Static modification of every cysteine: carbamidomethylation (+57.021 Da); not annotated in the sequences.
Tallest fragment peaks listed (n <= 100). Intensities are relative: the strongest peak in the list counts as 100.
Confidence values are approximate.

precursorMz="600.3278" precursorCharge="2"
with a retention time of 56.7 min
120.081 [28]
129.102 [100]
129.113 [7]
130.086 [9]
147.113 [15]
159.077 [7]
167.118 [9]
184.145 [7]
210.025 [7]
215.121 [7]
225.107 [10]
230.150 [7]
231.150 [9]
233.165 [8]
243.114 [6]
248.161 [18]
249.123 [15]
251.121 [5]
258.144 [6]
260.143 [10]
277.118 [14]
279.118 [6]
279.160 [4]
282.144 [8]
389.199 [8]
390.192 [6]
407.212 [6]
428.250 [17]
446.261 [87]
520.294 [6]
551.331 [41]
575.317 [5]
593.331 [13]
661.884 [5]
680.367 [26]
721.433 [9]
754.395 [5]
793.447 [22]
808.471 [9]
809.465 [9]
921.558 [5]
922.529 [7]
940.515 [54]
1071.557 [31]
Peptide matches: {"FKMLSFGVSAL": 0.50, "anything else": 0.50}
Marked peaks: 120.08 F immonium | 258.14 VSA internal | 389.20 b3-H2O | 407.21 b3 | 428.25 y5-H2O | 446.26 y5 | 520.29 b4 | 575.32 y6-H2O | 593.33 y6 | 680.37 y7 | 754.40 b6 | 793.45 y8

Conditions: The sample is from Homo sapiens. Conditions of this sample: material: subcutaneous abdominal adipose tissue; clinical group: morbid obesity; time: baseline (at surgery). For digestion, trypsin was used. Acquired on Q Exactive HF with HCD.